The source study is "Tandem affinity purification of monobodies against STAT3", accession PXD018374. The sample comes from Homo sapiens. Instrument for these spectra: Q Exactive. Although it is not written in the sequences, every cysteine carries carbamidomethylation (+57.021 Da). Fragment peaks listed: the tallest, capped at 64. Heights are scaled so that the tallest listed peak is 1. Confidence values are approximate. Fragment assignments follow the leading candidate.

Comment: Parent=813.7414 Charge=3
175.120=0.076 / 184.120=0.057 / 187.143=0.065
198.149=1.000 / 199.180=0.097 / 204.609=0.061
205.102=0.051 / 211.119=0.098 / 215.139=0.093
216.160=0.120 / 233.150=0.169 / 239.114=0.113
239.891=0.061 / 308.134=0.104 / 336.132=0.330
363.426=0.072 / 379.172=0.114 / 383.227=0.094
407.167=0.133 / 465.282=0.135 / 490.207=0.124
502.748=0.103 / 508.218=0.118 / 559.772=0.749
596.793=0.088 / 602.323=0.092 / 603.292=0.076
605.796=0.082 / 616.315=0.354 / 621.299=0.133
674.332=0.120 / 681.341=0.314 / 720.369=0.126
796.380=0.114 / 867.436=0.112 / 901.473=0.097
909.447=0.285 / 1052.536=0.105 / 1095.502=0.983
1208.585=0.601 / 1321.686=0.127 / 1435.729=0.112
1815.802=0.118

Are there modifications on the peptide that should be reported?
Yes. On the peptide: dehydration on the N-terminus.

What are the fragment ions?
- y9, 1095.50
- b10^2, 559.77
- y10, 1208.59
- b11^2, 616.32
- b3, 336.13
- y5, 681.34
- y7, 909.45
- b6, 621.30
- b4, 407.17
- y11, 1321.69
- b7, 720.37
- b5-H2O, 490.21
- b5, 508.22
- a4, 379.17
- y12, 1435.73
- b8, 867.44
- y18^2, 1052.54
- a3, 308.13
- b9^2, 502.75
- internal TL, 215.14
- y1, 175.12
- b6-H2O, 603.29
- internal TL-CO, 187.14

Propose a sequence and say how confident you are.
[-18.0106]-ESHATLVFHNLLGEIDQQYSR
Reliability: very strong
Other contenders: none close

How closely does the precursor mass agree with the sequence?
The theoretical value, m/z 813.7399, yields a relative error of +1.8 ppm.

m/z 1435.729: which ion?
The signal at m/z 1435.729 is annotated y12: the last 12 residues (NLLGEIDQQYSR), charge 1+.